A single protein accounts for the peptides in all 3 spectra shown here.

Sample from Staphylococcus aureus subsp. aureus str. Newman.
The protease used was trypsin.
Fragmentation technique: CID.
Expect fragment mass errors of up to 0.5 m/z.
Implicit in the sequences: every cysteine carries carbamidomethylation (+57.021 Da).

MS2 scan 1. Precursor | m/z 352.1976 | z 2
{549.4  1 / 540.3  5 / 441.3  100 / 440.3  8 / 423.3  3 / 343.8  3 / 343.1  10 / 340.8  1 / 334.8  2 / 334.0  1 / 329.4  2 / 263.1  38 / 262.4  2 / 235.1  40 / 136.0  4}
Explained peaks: y5 441.3, y6 540.3, b2 263.1, b6 549.4, y5-18 423.3, a2 235.1, precursor-18(2+) 343.1
Top candidate: YVGTAGK(+8)
How sure: 0.98

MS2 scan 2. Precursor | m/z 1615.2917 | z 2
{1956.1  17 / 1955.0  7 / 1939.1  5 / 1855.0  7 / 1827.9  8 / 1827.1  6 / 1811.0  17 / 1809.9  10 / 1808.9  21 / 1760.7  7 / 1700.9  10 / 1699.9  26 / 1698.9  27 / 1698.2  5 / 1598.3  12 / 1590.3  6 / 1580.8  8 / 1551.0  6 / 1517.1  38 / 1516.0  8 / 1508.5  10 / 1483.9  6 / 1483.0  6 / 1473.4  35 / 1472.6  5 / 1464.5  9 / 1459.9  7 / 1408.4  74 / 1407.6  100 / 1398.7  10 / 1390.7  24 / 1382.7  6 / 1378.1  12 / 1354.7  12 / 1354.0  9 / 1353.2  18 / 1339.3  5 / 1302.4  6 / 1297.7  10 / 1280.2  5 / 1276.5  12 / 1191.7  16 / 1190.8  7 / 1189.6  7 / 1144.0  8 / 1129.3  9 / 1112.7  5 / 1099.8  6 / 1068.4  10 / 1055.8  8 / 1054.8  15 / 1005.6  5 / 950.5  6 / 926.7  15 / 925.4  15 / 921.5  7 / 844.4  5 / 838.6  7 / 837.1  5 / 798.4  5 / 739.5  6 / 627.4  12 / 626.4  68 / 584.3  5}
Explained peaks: y6 626.4, y7 739.5, y8 838.6, y9 925.4, y10 1054.8, y11 1190.8, y12 1354.0, y13 1483.0, y15 1698.9, y16 1827.1, y17 1955.0, y24(2+) 1407.6, y16-18 1808.9, y6+i 627.4, y10+i 1055.8, y13+i 1483.9, y15+i 1699.9, y16-18+i 1809.9
Top candidate: VVSMPNWNAFEQQSEEYK(+8)ESVIPSSVTK(+8)
How sure: 0.99

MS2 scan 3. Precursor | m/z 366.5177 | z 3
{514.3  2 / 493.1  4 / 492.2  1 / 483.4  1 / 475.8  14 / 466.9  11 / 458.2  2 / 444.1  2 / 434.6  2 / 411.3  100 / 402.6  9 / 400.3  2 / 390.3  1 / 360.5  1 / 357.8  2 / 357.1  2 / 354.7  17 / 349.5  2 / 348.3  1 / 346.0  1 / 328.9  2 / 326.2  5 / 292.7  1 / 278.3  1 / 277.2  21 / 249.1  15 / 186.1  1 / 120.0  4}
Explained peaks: y7(2+) 354.7, y8(2+) 411.3, y9(2+) 475.8, b2 277.2, y8-18(2+) 402.6, y9-18(2+) 466.9
Top candidate: FELGHNGASR(+10)
How sure: 0.99

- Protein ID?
  Transketolase (tkt, P66962).

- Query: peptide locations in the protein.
  FELGHNGASR (347-356), VVSMPNWNAFEQQSEEYKESVIPSSVTK (580-607), YVGTAGK (622-628).

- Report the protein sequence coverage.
  45 of 662 amino acid residues (7%).